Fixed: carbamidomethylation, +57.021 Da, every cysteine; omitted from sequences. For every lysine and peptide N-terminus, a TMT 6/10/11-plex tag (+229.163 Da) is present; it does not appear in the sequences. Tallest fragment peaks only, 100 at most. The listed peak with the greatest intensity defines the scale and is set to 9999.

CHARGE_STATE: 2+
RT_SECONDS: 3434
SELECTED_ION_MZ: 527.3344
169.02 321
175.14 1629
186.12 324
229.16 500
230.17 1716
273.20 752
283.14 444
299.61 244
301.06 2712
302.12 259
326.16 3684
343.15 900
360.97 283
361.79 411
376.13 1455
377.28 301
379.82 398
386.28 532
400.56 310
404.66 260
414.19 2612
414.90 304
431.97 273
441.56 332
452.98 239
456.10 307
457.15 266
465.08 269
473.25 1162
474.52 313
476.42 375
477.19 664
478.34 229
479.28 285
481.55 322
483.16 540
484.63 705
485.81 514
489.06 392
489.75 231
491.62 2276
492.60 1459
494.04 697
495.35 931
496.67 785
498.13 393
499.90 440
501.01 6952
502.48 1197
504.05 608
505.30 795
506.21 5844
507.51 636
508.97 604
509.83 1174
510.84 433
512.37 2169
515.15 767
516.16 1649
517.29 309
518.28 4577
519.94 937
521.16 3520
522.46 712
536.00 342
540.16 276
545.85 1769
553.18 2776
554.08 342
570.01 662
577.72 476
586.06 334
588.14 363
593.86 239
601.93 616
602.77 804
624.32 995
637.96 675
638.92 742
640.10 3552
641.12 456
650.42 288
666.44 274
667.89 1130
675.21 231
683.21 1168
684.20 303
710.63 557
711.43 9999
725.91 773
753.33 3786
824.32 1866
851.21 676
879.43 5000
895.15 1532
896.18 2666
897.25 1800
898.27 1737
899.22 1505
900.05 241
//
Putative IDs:
* ALSPLPAR, probability 98%
Formula: C45[13C]4H85N12[15N]O12; Theoretical neutral mass: 1052.6545 Da; Mass error: -0.3 ppm; Protein match: Pleckstrin homology-like domain family B member 1 (Phldb1, Q6PDH0); Precursor neutral mass: 1052.654 Da
Labelled peaks:
* 175.14 = y1
* 343.15 = y3
* 456.10 = y4
* 553.18 = y5
* 640.10 = y6
* 753.33 = y7
* 301.06 = b1
* 414.19 = b2
* 501.01 = b3
* 711.43 = b5
* 879.43 = b7
* 483.16 = b3-18
* 473.25 = a3
* 518.28 = precursor-18(2+)
* 554.08 = y5 13C
* 641.12 = y6 13C

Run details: Taxon: Mus musculus. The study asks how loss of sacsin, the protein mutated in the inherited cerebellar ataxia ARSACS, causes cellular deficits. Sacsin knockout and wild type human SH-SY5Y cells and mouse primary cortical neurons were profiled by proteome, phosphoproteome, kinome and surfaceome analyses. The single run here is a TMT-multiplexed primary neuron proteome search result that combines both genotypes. Peptides were generated by digestion with trypsin. Fragmentation method: CID. Expect fragment mass errors of up to 0.5 m/z.